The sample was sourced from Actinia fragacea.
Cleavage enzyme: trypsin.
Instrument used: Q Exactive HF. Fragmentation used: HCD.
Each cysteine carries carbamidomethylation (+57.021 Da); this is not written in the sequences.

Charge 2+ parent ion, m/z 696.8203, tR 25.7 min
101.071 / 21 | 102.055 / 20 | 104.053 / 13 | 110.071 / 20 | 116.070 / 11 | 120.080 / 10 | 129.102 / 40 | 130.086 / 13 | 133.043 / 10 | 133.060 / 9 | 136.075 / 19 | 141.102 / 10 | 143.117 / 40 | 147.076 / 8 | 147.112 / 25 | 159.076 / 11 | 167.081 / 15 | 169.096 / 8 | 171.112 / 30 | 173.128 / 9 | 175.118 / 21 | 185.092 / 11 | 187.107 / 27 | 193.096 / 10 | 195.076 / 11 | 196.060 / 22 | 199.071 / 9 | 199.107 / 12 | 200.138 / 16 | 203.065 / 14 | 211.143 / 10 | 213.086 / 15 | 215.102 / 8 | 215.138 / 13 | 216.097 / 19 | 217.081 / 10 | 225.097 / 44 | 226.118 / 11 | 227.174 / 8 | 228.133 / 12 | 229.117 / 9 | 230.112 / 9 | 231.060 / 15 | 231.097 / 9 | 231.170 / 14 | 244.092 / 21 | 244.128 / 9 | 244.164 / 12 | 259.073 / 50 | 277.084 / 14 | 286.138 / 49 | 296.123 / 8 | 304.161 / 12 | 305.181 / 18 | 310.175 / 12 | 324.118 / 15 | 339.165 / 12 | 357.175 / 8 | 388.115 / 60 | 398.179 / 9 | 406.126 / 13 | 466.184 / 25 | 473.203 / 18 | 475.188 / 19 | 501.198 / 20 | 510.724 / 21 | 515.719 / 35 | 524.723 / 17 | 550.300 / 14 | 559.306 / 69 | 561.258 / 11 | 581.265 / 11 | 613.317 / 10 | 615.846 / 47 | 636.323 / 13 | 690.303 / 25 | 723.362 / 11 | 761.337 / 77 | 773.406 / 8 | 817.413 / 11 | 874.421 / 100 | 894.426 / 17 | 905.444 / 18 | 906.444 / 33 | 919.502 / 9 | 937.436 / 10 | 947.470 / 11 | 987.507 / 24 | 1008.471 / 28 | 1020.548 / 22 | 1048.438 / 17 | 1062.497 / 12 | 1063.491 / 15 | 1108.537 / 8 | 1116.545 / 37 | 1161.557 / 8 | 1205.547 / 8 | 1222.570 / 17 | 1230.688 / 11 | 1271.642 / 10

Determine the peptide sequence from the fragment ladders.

The uncharged mass of the precursor at m/z 696.8203 (2+) is 1391.626 Da.

For the y series, read from the C-terminus and start from water plus a proton (19.018):
y1 175.118: +156.100 = R
y2 304.161: +129.043 = E
y4 561.258: +257.097 = possibly A + W, or C(+57.02) + P, or E + Q
y5 690.303: +129.045 = E
y6 761.337: +71.034 = A
y7 874.421: +113.084 = L/I
y8 987.507: +113.086 = L/I
y9 1116.545: +129.038 = E
Beyond the last y ion, up to the whole peptide (MH+): 276.09 = possibly E + M(+15.99)

b series from the N-terminal end, starting value H+ (1.007):
b2 277.084: +276.077 = possibly E + M(+15.99)
b3 406.126: +129.042 = E

From these steps alone: [gap 276.077]ELLAE[gap 257.097]ER. I and L are not distinguished.

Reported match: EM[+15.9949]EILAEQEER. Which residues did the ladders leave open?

The gap of 276.077 is EM[+15.9949], calculated 276.078.
The gap of 257.097 is QE, calculated 257.101.
Total: 1391.624 Da calculated, 1391.626 Da from the precursor.

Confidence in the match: 99%
Annotation: {"immonium Q": 101.071, "a1": 102.055, "immonium M": 104.053, "y1": 175.118, "b2-CH4SO": 213.086, "b2-H2O": 259.073, "b2": 277.084, "y2": 304.161, "b3-H2O": 388.115, "b3": 406.126, "b4-H2O": 501.198, "y4": 561.258, "y5": 690.303, "y6": 761.337, "y7": 874.421, "y8": 987.507, "y9": 1116.545}